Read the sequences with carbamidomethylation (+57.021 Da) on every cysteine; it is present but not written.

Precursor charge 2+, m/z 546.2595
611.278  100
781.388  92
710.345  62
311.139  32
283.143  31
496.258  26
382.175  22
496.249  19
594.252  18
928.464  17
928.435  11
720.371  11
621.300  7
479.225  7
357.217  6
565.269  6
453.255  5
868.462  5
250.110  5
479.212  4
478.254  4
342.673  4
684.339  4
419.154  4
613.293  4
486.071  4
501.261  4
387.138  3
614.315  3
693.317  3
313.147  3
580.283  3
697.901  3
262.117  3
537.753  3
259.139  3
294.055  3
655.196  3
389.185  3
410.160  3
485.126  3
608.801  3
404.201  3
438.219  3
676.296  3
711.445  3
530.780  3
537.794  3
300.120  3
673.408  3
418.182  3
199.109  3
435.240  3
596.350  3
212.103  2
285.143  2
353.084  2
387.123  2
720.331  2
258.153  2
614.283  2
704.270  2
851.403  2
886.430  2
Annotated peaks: 496.249 -> y4, 611.278 -> y5 +N(deam), 710.345 -> y6 +V, 781.388 -> y7 +A, 311.139 -> b2 +YF, 382.175 -> b3 +A, 258.153 -> y2-H2O, 259.139 -> y2-NH3, 479.225 -> y4-NH3, 594.252 -> y5-NH3, 693.317 -> y6-NH3, 283.143 -> a2, 537.753 -> precursor-NH3++
First choice: YFAVN(deam)GYTR (99%)
Elemental formula: C51H70N12O15
Calculated mass: 1090.5084 Da
Matched intensity: 64%
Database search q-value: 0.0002
Source protein: Transcription-repair-coupling factor (mfd, A0A0H3C9F5)
Order not fixed by the main ion series: Y1-F2, G6-R9

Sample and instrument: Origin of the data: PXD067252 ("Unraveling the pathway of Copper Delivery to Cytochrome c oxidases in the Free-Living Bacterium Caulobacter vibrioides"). Species of origin: Caulobacter vibrioides NA1000. Experimental condition: strain: NA1000; material: whole cells. The protease here was trypsin. The instrument was timsTOF Pro.